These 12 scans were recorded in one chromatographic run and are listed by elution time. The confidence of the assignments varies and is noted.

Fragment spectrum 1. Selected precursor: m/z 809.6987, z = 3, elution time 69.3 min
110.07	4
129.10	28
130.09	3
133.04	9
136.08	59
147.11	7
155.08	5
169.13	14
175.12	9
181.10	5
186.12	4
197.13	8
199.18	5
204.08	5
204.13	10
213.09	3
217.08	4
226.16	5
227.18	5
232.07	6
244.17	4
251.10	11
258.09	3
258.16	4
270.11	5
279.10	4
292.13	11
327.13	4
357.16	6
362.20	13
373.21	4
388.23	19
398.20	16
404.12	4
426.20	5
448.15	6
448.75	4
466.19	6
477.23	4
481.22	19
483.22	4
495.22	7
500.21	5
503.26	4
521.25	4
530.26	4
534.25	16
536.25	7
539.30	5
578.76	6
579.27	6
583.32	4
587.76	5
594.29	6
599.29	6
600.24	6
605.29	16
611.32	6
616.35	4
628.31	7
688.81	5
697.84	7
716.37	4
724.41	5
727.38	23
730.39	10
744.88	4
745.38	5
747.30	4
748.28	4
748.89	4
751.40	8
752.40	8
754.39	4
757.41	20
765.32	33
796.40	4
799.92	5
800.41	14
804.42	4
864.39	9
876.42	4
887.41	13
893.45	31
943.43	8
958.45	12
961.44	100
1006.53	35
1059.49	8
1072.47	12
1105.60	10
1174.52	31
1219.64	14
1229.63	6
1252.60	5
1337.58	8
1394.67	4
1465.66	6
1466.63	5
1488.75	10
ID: KPC(+57.02)LEVC(+57.02)ATDYQPVC(+57.02)AGDGTGK selected as M+1, 0.99
Species: Tenebrio molitor
Peak annotations: 147.11 (y(1)+); 204.13 (y(2)+); 362.20 (y(4)+); 477.23 (y(5)+); 534.25 (y(6)+); 605.29 (y(7)+); 765.32 (y(8)+); 864.39 (y(9)+); 961.44 (y(10)+); 481.22 (y(10)++); 226.16 (b(2)+); 628.31 (b(5)+); 727.38 (b(6)+); 887.41 (b(7)+); 958.45 (b(8)+); 1059.49 (b(9)+); 530.26 (b(9)++); 1174.52 (b(10)+); 587.76 (b(10)++); 1337.58 (b(11)+); 1465.66 (b(12)+); 129.10 (y(1)-H2O+); 130.09 (y(1)-NH3+); 186.12 (y(2)-H2O+); 747.30 (y(8)-H2O+); 943.43 (y(10)-H2O+); 1072.47 (y(11)-NH3+); 536.25 (y(11)-H2O++); 521.25 (b(9)-H2O++); 578.76 (b(10)-H2O++); 169.13 (internal-PV-CO); 197.13 (internal-PV); 217.08 (internal-TD); 232.07 (internal-C(+57.02)A); 251.10 (internal-DY-CO); 258.09 (internal-PC(+57.02)); 279.10 (internal-DY); 292.13 (internal-YQ); 357.16 (internal-PVC(+57.02)); 404.12 (internal-C(+57.02)AGD); 448.15 (internal-C(+57.02)ATD); 500.21 (internal-PC(+57.02)LE); 599.29 (internal-PC(+57.02)LEV); 133.04 (imm(C(cam))); 136.08 (imm(Y)); 579.27 (b(10)-H2O++ M+1)

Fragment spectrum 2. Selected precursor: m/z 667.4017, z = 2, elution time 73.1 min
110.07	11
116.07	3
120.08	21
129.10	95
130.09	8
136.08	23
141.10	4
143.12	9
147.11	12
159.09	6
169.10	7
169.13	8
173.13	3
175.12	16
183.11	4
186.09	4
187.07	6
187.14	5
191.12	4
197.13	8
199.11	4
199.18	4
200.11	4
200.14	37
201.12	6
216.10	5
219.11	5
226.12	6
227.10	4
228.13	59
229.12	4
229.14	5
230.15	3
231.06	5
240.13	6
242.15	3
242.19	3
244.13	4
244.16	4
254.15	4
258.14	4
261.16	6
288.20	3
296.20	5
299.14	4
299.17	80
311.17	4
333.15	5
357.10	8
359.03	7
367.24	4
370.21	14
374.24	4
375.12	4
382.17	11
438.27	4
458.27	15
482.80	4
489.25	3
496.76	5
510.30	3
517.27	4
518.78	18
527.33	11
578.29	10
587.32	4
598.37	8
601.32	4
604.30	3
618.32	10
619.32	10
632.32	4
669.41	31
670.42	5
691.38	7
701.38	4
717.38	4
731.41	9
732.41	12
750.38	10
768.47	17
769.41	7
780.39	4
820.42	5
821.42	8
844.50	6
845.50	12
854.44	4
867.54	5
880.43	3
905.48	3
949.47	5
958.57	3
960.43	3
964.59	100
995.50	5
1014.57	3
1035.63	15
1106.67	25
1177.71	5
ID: (+57.02)-VAAAPVVAAPALAR, 0.85 or anything else, 0.15
Precursor mass error: +0.8 ppm | Species: Tenebrio molitor
Peak annotations: 175.12 (y(1)+); 527.33 (y(5)+); 598.37 (y(6)+); 669.41 (y(7)+); 768.47 (y(8)+); 867.54 (y(9)+); 964.59 (y(10)+); 482.80 (y(10)++); 1035.63 (y(11)+); 1106.67 (y(12)+); 1177.71 (y(13)+); 228.13 (b(2)+); 299.17 (b(3)+); 370.21 (b(4)+); 510.30 (y(5)-NH3+); 129.10 (a(1)+); 200.14 (a(2)+); 141.10 (internal-AP-CO); 169.10 (internal-AP); 169.13 (internal-PV-CO); 197.13 (internal-PV); 240.13 (internal-AAP); 242.15 (internal-VAA); 296.20 (internal-PVV); 311.17 (internal-AAAP); 367.24 (internal-APVV); 438.27 (internal-PVVAA)

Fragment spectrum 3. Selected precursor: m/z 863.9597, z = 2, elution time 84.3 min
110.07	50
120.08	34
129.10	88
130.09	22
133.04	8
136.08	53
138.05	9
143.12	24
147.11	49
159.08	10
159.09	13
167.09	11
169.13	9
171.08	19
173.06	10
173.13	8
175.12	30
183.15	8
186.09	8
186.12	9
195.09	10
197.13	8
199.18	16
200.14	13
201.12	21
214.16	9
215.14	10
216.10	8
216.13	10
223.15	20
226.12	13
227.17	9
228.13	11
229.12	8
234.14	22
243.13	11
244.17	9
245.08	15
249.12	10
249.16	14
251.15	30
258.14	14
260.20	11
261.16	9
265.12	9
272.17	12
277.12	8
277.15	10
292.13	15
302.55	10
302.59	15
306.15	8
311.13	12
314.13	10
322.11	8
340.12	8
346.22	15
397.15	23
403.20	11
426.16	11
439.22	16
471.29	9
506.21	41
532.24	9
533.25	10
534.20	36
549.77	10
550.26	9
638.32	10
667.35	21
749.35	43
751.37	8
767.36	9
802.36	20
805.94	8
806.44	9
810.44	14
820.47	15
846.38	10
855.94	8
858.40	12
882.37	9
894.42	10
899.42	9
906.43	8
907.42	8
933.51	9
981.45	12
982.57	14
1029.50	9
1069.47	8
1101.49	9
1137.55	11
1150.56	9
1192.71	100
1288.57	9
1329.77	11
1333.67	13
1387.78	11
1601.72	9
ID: DSHGHPLYVGLVYIR selected as M+1, 0.99
Species: Tenebrio molitor
Peak annotations: 175.12 (y(1)+); 982.57 (y(8)+); 1192.71 (y(10)+); 1329.77 (y(11)+); 805.94 (y(14)++); 340.12 (b(3)+); 397.15 (b(4)+); 534.20 (b(5)+); 907.42 (b(8)+); 638.32 (b(12)++); 322.11 (b(3)-H2O+); 506.21 (a(5)+); 110.07 (imm(H)); 136.08 (imm(Y)); 806.44 (y(14)++ M+1)

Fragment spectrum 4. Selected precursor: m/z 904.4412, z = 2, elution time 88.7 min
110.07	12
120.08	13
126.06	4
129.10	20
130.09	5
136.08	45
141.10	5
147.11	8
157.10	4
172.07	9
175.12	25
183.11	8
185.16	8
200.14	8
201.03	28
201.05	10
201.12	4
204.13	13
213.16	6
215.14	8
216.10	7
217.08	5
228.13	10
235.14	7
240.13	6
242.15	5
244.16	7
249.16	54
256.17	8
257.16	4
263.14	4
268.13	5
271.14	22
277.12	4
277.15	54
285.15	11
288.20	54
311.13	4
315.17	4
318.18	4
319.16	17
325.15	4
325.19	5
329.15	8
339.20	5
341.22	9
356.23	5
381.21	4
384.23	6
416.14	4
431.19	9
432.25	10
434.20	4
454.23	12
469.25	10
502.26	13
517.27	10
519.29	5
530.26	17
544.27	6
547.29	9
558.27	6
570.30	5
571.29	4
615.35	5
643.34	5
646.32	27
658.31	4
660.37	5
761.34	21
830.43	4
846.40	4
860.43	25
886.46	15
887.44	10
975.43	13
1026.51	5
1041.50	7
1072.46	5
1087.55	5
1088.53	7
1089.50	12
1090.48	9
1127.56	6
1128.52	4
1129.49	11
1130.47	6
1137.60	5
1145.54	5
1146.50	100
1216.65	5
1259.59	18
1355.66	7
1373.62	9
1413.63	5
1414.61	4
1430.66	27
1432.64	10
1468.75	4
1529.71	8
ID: LYVGNIGNDVDENDLR selected as M+2, 0.99
Species: Tenebrio molitor
Peak annotations: 175.12 (y(1)+); 288.20 (y(2)+); 517.27 (y(4)+); 646.32 (y(5)+); 761.34 (y(6)+); 975.43 (y(8)+); 1089.50 (y(9)+); 1146.50 (y(10)+); 1259.59 (y(11)+); 1373.62 (y(12)+); 1430.66 (y(13)+); 1529.71 (y(14)+); 277.15 (b(2)+); 547.29 (b(5)+); 660.37 (b(6)+); 1072.46 (y(9)-NH3+); 1129.49 (y(10)-NH3+); 1413.63 (y(13)-NH3+); 530.26 (b(5)-NH3+); 643.34 (b(6)-NH3+); 249.16 (a(2)+); 129.10 (internal-VG-CO); 157.10 (internal-VG); 172.07 (internal-GN); 200.14 (internal-NI-CO); 228.13 (internal-NI); 235.14 (internal-YV-CO); 263.14 (internal-YV); 271.14 (internal-VGN); 285.15 (internal-GNI); 384.23 (internal-VGNI); 434.20 (internal-YVGN); 136.08 (imm(Y))

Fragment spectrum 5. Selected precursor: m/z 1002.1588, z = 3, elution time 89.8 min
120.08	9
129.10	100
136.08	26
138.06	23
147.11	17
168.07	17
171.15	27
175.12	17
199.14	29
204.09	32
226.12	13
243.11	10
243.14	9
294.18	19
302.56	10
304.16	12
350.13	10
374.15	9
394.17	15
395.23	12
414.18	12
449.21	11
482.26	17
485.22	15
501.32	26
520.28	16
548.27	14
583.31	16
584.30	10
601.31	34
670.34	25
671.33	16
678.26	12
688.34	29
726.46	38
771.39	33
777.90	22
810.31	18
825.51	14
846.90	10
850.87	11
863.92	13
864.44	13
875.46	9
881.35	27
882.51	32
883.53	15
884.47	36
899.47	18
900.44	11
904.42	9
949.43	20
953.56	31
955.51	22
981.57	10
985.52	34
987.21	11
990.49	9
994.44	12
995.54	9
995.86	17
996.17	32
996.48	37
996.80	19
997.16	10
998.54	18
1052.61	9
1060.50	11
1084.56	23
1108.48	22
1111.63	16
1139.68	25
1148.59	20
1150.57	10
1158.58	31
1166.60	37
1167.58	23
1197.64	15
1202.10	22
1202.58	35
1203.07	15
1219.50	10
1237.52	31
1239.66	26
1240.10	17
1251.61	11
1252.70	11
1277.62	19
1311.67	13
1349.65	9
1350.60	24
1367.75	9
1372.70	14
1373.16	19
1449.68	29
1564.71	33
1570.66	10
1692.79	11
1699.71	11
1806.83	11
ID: KMGNAVSPVAELNKDGDEYTLTSTSTFK selected as M+1, 0.99
Species: Tenebrio molitor
Peak annotations: 147.11 (y(1)+); 294.18 (y(2)+); 395.23 (y(3)+); 482.26 (y(4)+); 583.31 (y(5)+); 670.34 (y(6)+); 771.39 (y(7)+); 985.52 (y(9)+); 1148.59 (y(10)+); 1277.62 (y(11)+); 1449.68 (y(13)+); 1564.71 (y(14)+); 1692.79 (y(15)+); 846.90 (y(15)++); 1806.83 (y(16)+); 1158.58 (y(21)++); 1202.10 (y(22)++); 1251.61 (y(23)++); 601.31 (b(6)+); 688.34 (b(7)+); 884.47 (b(9)+); 955.51 (b(10)+); 1084.56 (b(11)+); 1197.64 (b(12)+); 1311.67 (b(13)+); 777.90 (b(15)++); 863.92 (b(17)++); 1060.50 (b(20)++); 1167.58 (b(22)++); 129.10 (y(1)-H2O+); 414.18 (b(4)-NH3+); 485.22 (b(5)-NH3+); 243.11 (b(5)-NH3++); 1202.58 (b(23)-NH3++); 374.15 (internal-MGNA); 120.08 (imm(F)); 136.08 (imm(Y))

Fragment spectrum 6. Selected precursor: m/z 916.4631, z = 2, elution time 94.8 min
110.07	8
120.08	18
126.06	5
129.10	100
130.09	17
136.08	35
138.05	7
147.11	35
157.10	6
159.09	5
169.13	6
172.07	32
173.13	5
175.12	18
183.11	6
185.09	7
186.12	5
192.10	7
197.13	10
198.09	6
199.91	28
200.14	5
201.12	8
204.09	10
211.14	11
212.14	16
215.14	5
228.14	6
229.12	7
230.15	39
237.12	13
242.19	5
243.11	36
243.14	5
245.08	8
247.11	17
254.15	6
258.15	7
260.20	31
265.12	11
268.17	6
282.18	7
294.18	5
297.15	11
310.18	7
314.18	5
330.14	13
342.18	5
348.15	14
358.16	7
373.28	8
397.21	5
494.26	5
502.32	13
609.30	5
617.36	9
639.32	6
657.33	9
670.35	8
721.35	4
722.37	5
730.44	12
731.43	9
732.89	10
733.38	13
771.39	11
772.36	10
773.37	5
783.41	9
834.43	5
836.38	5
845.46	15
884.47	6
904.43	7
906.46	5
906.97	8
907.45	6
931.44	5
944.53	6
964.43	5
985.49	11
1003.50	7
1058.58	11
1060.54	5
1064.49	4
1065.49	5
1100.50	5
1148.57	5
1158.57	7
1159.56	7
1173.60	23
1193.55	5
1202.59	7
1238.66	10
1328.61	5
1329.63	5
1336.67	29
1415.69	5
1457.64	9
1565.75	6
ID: YTTKYDNVDLDEILK selected as M+2, 0.99
Species: Tenebrio molitor
Peak annotations: 147.11 (y(1)+); 260.20 (y(2)+); 373.28 (y(3)+); 502.32 (y(4)+); 617.36 (y(5)+); 730.44 (y(6)+); 845.46 (y(7)+); 944.53 (y(8)+); 1058.58 (y(9)+); 1173.60 (y(10)+); 1336.67 (y(11)+); 732.89 (y(12)++); 783.41 (y(13)++); 265.12 (b(2)+); 494.26 (b(4)+); 657.33 (b(5)+); 772.36 (b(6)+); 1100.50 (b(9)+); 1328.61 (b(11)+); 1457.64 (b(12)+); 129.10 (y(1)-H2O+); 130.09 (y(1)-NH3+); 242.19 (y(2)-H2O+); 247.11 (b(2)-H2O+); 348.15 (b(3)-H2O+); 639.32 (b(5)-H2O+); 237.12 (a(2)+); 906.46 (precursor-H2O++); 358.16 (internal-LDE); 136.08 (imm(Y)); 733.38 (y(12)++ M+1); 906.97 (precursor-H2O++ M+1); 1329.63 (b(11)+ M+1)

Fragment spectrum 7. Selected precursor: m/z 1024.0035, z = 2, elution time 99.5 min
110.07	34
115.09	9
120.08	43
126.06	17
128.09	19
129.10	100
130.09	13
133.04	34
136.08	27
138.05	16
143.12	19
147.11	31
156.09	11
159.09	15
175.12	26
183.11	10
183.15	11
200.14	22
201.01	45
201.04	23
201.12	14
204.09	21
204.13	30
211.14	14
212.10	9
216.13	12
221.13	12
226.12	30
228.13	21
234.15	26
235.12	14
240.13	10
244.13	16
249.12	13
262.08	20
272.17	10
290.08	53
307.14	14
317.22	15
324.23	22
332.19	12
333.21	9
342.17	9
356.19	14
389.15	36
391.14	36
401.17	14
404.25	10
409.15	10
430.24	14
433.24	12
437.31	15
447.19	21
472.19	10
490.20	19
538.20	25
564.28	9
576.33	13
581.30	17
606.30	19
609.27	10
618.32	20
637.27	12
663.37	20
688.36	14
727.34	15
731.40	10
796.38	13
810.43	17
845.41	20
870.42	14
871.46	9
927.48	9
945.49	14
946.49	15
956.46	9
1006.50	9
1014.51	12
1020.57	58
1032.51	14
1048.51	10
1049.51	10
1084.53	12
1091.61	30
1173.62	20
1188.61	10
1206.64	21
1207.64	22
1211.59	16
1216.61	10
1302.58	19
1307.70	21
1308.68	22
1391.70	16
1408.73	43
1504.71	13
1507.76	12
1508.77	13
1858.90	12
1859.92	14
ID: FTC(+57.02)EVTTDAPLFSTAAVSK selected as M+2, 0.99
Species: Tenebrio molitor
Peak annotations: 147.11 (y(1)+); 234.15 (y(2)+); 333.21 (y(3)+); 404.25 (y(4)+); 576.33 (y(6)+); 663.37 (y(7)+); 810.43 (y(8)+); 1020.57 (y(10)+); 1091.61 (y(11)+); 1206.64 (y(12)+); 1307.70 (y(13)+); 1408.73 (y(14)+); 249.12 (b(2)+); 409.15 (b(3)+); 538.20 (b(4)+); 637.27 (b(5)+); 129.10 (y(1)-H2O+); 130.09 (y(1)-NH3+); 216.13 (y(2)-H2O+); 1188.61 (y(12)-H2O+); 1391.70 (y(14)-NH3+); 391.14 (b(3)-H2O+); 221.13 (a(2)+); 226.12 (internal-TAA-H2O); 244.13 (internal-TAA); 389.15 (internal-C(+57.02)EV); 490.20 (internal-TC(+57.02)EV); 120.08 (imm(F)); 133.04 (imm(C(cam))); 1207.64 (y(12)+ M+1)

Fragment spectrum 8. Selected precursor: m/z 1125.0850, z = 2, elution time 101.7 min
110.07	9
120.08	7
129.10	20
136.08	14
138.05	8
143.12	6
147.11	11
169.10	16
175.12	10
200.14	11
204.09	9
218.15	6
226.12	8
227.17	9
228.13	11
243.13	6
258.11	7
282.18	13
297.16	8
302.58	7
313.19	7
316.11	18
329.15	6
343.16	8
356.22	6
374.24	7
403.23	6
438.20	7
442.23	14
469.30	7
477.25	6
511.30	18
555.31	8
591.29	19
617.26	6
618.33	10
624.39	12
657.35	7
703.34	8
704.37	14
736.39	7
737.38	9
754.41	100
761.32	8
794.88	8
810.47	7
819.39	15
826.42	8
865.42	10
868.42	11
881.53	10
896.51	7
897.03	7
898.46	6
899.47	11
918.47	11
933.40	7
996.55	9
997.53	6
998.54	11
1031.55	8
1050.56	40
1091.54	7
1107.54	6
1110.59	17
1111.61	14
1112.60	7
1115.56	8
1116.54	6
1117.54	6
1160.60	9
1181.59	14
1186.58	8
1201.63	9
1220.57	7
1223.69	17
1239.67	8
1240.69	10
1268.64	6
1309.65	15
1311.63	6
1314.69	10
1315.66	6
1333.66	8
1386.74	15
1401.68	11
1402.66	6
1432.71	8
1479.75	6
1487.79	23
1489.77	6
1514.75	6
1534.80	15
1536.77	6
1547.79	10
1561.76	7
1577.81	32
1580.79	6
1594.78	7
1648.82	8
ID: IAQELVDGLGAMPAQPPENVAK selected as M+1, 0.99
Species: Tenebrio molitor
Peak annotations: 147.11 (y(1)+); 218.15 (y(2)+); 657.35 (y(6)+); 754.41 (y(7)+); 1050.56 (y(10)+); 1181.59 (y(11)+); 1309.65 (y(13)+); 1479.75 (y(15)+); 1594.78 (y(16)+); 313.19 (b(3)+); 442.23 (b(4)+); 555.31 (b(5)+); 826.42 (b(8)+); 996.55 (b(10)+); 129.10 (y(1)-H2O+); 200.14 (y(2)-H2O+); 736.39 (y(7)-H2O+); 737.38 (y(7)-NH3+); 1115.56 (precursor-H2O++); 228.13 (internal-GLG); 297.16 (internal-PAQ); 329.15 (internal-AQE); 343.16 (internal-ENV); 438.20 (internal-PPEN)

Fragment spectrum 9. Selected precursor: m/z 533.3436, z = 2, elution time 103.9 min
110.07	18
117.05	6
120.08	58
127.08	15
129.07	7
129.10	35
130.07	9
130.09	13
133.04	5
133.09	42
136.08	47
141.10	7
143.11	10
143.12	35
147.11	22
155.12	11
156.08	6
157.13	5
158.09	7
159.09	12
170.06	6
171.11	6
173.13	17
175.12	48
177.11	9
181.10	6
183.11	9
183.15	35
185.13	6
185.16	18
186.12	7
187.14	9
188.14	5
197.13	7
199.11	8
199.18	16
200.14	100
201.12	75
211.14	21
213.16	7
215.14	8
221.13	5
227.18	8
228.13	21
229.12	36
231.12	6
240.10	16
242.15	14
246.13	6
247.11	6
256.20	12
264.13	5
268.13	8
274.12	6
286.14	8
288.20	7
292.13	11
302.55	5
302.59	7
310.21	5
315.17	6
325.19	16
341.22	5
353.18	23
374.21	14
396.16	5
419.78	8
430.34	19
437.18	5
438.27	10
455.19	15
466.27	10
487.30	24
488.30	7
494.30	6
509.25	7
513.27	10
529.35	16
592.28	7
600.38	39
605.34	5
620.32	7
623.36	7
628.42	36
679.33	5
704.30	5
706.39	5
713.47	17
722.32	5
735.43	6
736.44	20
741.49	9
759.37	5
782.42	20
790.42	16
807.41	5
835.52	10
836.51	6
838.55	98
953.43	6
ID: (+57.02)-GLPIVGAILR, 0.70 or anything else, 0.30
Peak annotations: 175.12 (y(1)+); 288.20 (y(2)+); 529.35 (y(5)+); 628.42 (y(6)+); 741.49 (y(7)+); 838.55 (y(8)+); 419.78 (y(8)++); 228.13 (b(2)+); 325.19 (b(3)+); 438.27 (b(4)+); 158.09 (y(1)-NH3+); 200.14 (a(2)+); 242.15 (internal-GAI); 310.21 (internal-PIV); 341.22 (internal-IVGA)

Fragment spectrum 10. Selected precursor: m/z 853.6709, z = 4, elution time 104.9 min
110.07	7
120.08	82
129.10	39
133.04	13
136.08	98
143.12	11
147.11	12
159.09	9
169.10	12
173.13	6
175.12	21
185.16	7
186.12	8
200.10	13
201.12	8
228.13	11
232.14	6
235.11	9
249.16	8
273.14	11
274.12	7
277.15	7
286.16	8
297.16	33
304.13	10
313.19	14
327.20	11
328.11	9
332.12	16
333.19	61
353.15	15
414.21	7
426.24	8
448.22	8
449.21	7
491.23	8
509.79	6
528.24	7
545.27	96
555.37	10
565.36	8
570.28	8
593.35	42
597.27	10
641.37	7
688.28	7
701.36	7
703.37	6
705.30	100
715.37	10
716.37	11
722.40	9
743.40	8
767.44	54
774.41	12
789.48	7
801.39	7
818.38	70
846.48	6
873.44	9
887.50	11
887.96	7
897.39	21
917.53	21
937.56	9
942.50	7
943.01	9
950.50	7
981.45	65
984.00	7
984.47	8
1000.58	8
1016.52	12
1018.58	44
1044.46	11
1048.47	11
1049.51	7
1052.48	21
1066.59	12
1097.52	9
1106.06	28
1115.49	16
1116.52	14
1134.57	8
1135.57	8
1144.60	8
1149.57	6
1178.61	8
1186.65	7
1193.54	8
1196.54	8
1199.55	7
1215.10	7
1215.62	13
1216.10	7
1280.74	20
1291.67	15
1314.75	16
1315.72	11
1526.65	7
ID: KFFGLPVGATPAQPTKENPDDFAYLC(+57.02)PDGTR selected as M+2, 0.99
Species: Tenebrio molitor
Peak annotations: 175.12 (y(1)+); 333.19 (y(3)+); 448.22 (y(4)+); 545.27 (y(5)+); 273.14 (y(5)++); 705.30 (y(6)+); 353.15 (y(6)++); 818.38 (y(7)+); 981.45 (y(8)+); 491.23 (y(8)++); 1052.48 (y(9)+); 1199.55 (y(10)+); 1526.65 (y(13)+); 1048.47 (y(18)++); 1196.54 (y(21)++); 593.35 (b(5)+); 789.48 (b(7)+); 846.48 (b(8)+); 917.53 (b(9)+); 1018.58 (b(10)+); 509.79 (b(10)++); 1186.65 (b(12)+); 1314.75 (b(13)+); 942.50 (b(18)++); 1106.06 (b(21)++); 1215.10 (b(23)++); 528.24 (y(5)-NH3+); 688.28 (y(6)-NH3+); 169.10 (internal-PA); 200.10 (internal-AQ); 228.13 (internal-VGA); 235.11 (internal-AY); 249.16 (internal-YL-CO); 274.12 (internal-LC(+57.02)); 277.15 (internal-YL); 297.16 (internal-PAQ); 327.20 (internal-PTK); 328.11 (internal-PDD); 426.24 (internal-PVGAT); 570.28 (internal-PTKEN); 120.08 (imm(F)); 133.04 (imm(C(cam))); 136.08 (imm(Y)); 943.01 (b(18)++ M+1)

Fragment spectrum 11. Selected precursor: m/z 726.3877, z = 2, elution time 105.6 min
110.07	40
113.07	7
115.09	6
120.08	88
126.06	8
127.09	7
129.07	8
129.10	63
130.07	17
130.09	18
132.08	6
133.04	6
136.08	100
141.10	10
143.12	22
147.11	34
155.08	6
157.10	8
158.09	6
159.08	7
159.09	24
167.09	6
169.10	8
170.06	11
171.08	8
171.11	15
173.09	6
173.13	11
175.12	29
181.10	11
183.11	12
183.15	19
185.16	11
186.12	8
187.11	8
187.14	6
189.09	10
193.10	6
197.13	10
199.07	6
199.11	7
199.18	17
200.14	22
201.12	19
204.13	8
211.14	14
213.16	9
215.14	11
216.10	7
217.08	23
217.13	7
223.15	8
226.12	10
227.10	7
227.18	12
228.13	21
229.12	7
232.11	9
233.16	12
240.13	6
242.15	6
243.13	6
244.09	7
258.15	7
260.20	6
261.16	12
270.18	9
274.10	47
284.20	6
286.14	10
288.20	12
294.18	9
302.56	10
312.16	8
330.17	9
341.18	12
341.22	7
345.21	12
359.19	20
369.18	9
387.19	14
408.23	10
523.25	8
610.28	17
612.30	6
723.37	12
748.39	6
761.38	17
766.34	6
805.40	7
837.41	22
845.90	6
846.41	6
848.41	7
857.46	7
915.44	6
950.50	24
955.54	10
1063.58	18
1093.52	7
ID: TDGLLLNLSDNFK selected as M+2, 0.99
Species: Tenebrio molitor
Peak annotations: 147.11 (y(1)+); 294.18 (y(2)+); 408.23 (y(3)+); 523.25 (y(4)+); 610.28 (y(5)+); 723.37 (y(6)+); 837.41 (y(7)+); 950.50 (y(8)+); 1063.58 (y(9)+); 217.08 (b(2)+); 274.10 (b(3)+); 387.19 (b(4)+); 129.10 (y(1)-H2O+); 130.09 (y(1)-NH3+); 199.07 (b(2)-H2O+); 369.18 (b(4)-H2O+); 189.09 (a(2)+); 359.19 (a(4)+); 284.20 (internal-GLL); 286.14 (internal-DGL); 341.22 (internal-LLN); 120.08 (imm(F))

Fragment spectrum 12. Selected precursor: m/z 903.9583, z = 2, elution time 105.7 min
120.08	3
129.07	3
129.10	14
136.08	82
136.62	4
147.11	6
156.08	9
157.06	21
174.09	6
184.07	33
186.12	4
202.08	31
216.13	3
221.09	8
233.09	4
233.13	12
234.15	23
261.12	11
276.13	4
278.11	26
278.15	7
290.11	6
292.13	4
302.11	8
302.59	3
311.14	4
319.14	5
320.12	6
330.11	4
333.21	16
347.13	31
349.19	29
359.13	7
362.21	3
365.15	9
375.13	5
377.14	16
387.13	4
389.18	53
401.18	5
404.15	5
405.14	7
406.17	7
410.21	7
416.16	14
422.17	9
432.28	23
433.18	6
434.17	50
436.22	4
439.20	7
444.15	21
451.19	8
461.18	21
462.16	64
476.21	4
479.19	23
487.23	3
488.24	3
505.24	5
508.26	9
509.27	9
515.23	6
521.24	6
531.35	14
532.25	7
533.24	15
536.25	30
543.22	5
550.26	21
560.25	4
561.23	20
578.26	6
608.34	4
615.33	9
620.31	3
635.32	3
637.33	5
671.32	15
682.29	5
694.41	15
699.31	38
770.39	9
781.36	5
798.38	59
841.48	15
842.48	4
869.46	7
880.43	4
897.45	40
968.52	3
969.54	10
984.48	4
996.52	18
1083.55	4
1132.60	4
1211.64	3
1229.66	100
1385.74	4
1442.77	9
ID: not identified

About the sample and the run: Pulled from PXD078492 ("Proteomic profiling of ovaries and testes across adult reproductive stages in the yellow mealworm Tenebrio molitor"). Origin (species): Tenebrio molitor. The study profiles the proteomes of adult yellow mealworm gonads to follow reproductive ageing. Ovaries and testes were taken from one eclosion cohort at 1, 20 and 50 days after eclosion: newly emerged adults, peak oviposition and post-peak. Gonad proteins digested to peptides; EASY-nLC 1200 with C18 trap and 15 cm analytical column, 120-min gradient, Q Exactive HF, data-dependent acquisition. The proteins were cleaved with trypsin. Note that the data were acquired on Q Exactive HF with HCD fragmentation.